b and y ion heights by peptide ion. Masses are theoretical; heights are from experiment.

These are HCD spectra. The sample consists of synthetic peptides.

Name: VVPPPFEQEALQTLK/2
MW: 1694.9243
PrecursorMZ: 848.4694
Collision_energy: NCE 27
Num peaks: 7
199.144 1 b2
652.348 4 y11 2+
700.875 10 y12 2+
749.401 100 y13 2+
1303.689 2 y11
1400.742 2 y12
1497.795 1 y13

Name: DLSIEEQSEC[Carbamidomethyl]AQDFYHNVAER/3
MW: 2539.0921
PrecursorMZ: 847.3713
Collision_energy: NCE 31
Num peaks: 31
175.119 31 y1
229.118 76 b2
304.162 13 y2
316.150 72 b3
375.199 38 y3
429.234 4 b4
444.720 3 y7 2+
474.267 26 y4
518.254 10 y8 2+
558.277 3 b5
575.767 4 y9 2+
588.310 61 y5
639.797 11 y10 2+
675.315 34 y11 2+
725.369 86 y6
755.331 57 y12 2+
819.852 32 y13 2+
863.368 100 y14 2+
888.432 60 y7
927.397 32 y15 2+
991.919 66 y16 2+
1035.501 54 y8
1056.440 91 y17 2+
1112.982 19 y18 2+
1150.528 50 y9
1156.498 33 y19 2+
1278.586 37 y10
1349.623 36 y11
1509.654 31 y12
1638.697 16 y13
1725.729 16 y14

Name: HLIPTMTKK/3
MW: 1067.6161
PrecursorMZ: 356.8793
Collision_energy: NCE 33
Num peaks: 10
147.113 29 y1
251.150 71 b2
254.152 5 y4 2+
275.208 20 y2
364.234 100 b3
376.255 19 y3
507.296 18 y4
562.335 4 b5
608.344 10 y5
705.396 3 y6

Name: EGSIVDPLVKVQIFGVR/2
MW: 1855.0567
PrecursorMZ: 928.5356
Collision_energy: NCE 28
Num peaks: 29
175.119 8 y1
187.071 3 b2
274.103 14 b3
274.187 1 y2
331.209 5 y3
387.187 14 b4
478.277 9 y4
486.256 8 b5
523.329 2 y9 2+
591.361 7 y5
601.283 26 b6
628.398 100 y11 2+
685.911 21 y12 2+
719.420 16 y6
735.446 18 y13 2+
791.988 5 y14 2+
811.420 6 b8
818.488 18 y7
835.504 5 y15 2+
864.014 6 y16 2+
910.488 10 b9
946.583 38 y8
1045.652 16 y9
1137.651 4 b11
1158.736 5 y10
1255.788 87 y11
1265.710 2 b12
1370.815 41 y12
1469.884 14 y13

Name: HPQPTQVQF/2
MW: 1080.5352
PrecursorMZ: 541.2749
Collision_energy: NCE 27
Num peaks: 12
166.086 34 y1
235.119 5 b2
294.145 20 y2
345.172 23 b6 2+
363.178 9 b3
393.213 3 y3
394.706 20 b7 2+
458.735 3 b8 2+
561.278 7 b5
689.337 100 b6
788.405 75 b7
916.464 30 b8

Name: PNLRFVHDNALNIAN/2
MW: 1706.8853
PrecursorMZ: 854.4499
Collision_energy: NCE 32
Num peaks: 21
133.061 4 y1
204.098 6 y2
212.103 4 b2
317.182 2 y3
432.746 3 b7 2+
481.288 5 b4
490.259 9 b8 2+
547.281 48 b9 2+
582.799 85 b10 2+
628.357 3 b5
639.341 32 b11 2+
696.363 100 b12 2+
727.425 14 b6
752.905 18 b13 2+
788.423 8 b14 2+
864.484 12 b7
979.511 11 b8
1093.554 4 b9
1164.591 6 b10
1277.675 6 b11
1391.718 5 b12

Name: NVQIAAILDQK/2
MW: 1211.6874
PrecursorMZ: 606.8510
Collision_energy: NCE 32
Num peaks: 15
147.113 8 y1
214.119 56 b2
275.171 38 y2
342.177 68 b3
390.198 37 y3
455.261 10 b4
503.282 51 y4
526.298 4 b5
597.336 6 b6
616.366 32 y5
687.404 44 y6
710.420 2 b7
758.441 100 y7
871.525 63 y8
999.583 51 y9

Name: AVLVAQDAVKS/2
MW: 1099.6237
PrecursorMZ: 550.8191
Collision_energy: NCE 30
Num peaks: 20
106.050 3 y1
171.113 55 b2
234.145 20 y2
284.197 54 b3
333.213 4 y3
359.690 2 y7 2+
383.265 9 b4
404.250 5 y4
409.224 3 y8 2+
454.302 3 b5
465.766 6 y9 2+
498.298 5 b10 2+
515.301 4 y10 2+
519.277 9 y5
647.336 13 y6
697.388 8 b7
718.373 100 y7
768.425 4 b8
817.441 59 y8
930.525 50 y9

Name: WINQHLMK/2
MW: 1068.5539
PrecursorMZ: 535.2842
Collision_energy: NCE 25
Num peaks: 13
147.113 16 y1
278.153 12 y2
300.171 19 b2
391.237 4 y3
414.214 3 b3
442.245 7 y7 2+
528.296 8 y4
656.355 8 y5
679.331 4 b5
770.398 100 y6
792.415 12 b6
883.482 23 y7
923.456 10 b7